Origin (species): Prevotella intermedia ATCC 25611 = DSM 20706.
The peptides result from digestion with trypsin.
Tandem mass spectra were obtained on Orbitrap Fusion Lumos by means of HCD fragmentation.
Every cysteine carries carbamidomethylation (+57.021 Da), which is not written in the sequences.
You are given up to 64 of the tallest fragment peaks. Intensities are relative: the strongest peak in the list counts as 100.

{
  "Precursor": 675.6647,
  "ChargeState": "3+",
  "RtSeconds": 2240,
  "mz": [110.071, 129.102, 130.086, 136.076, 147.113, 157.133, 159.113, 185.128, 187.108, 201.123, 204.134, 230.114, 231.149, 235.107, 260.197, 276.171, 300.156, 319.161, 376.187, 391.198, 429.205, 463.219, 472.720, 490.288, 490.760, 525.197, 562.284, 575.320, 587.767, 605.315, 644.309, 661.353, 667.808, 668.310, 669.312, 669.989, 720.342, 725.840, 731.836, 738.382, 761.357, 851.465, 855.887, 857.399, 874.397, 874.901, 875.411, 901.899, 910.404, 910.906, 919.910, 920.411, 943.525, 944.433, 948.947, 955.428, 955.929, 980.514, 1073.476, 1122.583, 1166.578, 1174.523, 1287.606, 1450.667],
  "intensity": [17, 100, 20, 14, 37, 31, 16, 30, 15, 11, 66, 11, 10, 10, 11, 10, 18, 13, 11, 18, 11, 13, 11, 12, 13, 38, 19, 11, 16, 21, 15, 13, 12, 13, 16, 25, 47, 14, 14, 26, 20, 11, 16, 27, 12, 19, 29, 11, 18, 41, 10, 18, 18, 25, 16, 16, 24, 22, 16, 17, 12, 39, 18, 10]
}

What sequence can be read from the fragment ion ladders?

The precursor sits at m/z 675.6647 with charge 3+, so the neutral mass is 2023.972 Da.

Start at 19.018 (water plus a proton) and follow the y series from the C-terminus:
y1 147.113: +128.095 = K
y2 260.197: +113.084 = L/I
y4 490.288: +230.091 = possibly E + T, or M + V
y5 605.315: +115.027 = D
y6 720.342: +115.027 = tentatively D
y7 857.399: +137.057 = H
y8 944.433: +87.034 = S
y9 1073.476: +129.043 = E
y10 1174.523: +101.047 = T
y11 1287.606: +113.083 = L/I
y12 1450.667: +163.061 = Y
Final y -> MH+: 574.31 = a stretch of undetermined residues

b fragments, read from the N-terminus, starting with one proton (1.007):
b2 276.171: +275.164 = possibly F + K
b3 391.198: +115.027 = D
b5 575.320: +184.122 = possibly A + L/I
b6 738.382: +163.062 = Y
b7 851.465: +113.083 = L/I

Partial sequence: <275.164>D<184.122>YLTESH<115.027>D<230.091>LK. Leu and Ile weigh the same, so both are written L.

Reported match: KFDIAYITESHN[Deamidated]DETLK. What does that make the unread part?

275.164 Da is KF, whose residues add up to 275.163.
184.122 Da is IA, whose residues add up to 184.121.
115.027 Da is N[Deamidated], whose residues add up to 115.027.
230.091 Da is ET, whose residues add up to 230.090.
Whole peptide: calculated 2023.974 Da, measured 2023.972.

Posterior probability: 99%
Fragment matches: 110.071 = Imm-H; 129.102 = y1-H2O; 130.086 = y1-NH3; 136.076 = Imm-Y; 147.113 = y1; 157.133 = int IA-CO; 185.128 = int IA; 235.107 = int AY; 260.197 = y2; 276.171 = b2; 300.156 = int DIA; 376.187 = int FDI; 391.198 = b3; 429.205 = y7++; 463.219 = int DIAY; 472.720 = y8++; 490.288 = y4; 575.320 = b5; 587.767 = y10++; 605.315 = y5; 644.309 = y11++; 669.989 = p-NH3+++; 720.342 = y6; 725.840 = y12++; 738.382 = b6; 761.357 = y13++; 851.465 = b7; 857.399 = y7; 874.397 = b15-H2O++; 874.901 = b15-H2O++ isotope; 875.411 = y15++; 944.433 = y8; 948.947 = y16++; 1073.476 = y9; 1174.523 = y10; 1287.606 = y11; 1450.667 = y12